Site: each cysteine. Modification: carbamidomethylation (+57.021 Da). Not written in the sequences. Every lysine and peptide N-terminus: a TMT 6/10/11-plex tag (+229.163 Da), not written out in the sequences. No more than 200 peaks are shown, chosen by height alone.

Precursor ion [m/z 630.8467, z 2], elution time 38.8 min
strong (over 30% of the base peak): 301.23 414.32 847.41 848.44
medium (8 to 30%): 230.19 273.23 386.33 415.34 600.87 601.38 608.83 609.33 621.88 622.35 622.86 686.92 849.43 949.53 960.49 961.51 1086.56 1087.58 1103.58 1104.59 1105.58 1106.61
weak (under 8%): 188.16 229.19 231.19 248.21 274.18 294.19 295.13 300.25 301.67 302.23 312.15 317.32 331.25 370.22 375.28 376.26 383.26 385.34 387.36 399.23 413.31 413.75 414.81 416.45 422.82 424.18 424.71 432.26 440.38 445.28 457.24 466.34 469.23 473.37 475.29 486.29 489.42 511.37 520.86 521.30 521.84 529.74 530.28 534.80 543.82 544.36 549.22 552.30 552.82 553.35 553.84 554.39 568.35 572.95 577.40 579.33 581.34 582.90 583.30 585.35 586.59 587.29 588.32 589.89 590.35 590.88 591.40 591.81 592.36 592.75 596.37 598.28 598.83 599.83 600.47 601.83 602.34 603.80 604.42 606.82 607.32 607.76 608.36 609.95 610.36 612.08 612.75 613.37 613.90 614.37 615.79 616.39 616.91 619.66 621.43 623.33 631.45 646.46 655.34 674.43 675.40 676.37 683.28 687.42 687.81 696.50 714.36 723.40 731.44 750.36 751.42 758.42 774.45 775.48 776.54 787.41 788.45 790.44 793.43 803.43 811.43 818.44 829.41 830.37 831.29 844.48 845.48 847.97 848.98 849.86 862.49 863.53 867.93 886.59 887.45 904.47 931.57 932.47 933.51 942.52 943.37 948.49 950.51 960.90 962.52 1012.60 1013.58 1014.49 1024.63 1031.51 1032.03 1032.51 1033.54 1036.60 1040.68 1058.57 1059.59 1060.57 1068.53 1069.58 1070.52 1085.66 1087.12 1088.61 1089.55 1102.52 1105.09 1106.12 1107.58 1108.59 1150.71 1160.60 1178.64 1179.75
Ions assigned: 847.41 (y7), 414.32 (b2), 301.23 (b1), 621.88 (parent-H2O(2+)), 960.49 (y8), 1086.56 (b8), 386.33 (a2), 273.23 (a1), 949.53 (b7), 862.49 (b6), 950.51 (b7+i), 1068.53 (b8-H2O), 931.57 (b7-H2O), 830.37 (y7-NH3), 1058.57 (a8), 775.48 (b5), 674.43 (b4), 750.36 (y6), 587.29 (y5), 829.41 (y7-H2O), 1069.58 (b8-H2O+i), 932.47 (b7-H2O+i), 776.54 (b5+i), 863.53 (b6+i), 675.40 (b4+i), 588.32 (y5+i), 831.29 (y7-NH3+i), 751.42 (y6+i)
Putative peptide: AIPYTSSHR
Confidence: 99%
Alternative assignments: none in contention
Elemental formula: C53[13C]4H90N15[15N]O16
Calculated monoisotopic mass: 1259.6825 Da
Error: -2.9 ppm
Intensity explained: 40%
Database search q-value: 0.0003
From protein: Crystallin, gamma A (CRYGA, A0A452DIQ3)
Order not fixed by the main ion series: none

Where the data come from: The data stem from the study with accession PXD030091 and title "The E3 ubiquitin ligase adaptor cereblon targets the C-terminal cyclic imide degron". Organisms in this study: Homo sapiens and Bos taurus. The sample: material: eye lens; extract: tryptic peptides, high-pH reversed-phase fraction; fraction: 4. Protease used: trypsin. Instrument and fragmentation method: Orbitrap Fusion Lumos, CID. The fragment scans are low resolution (about ±0.5 m/z).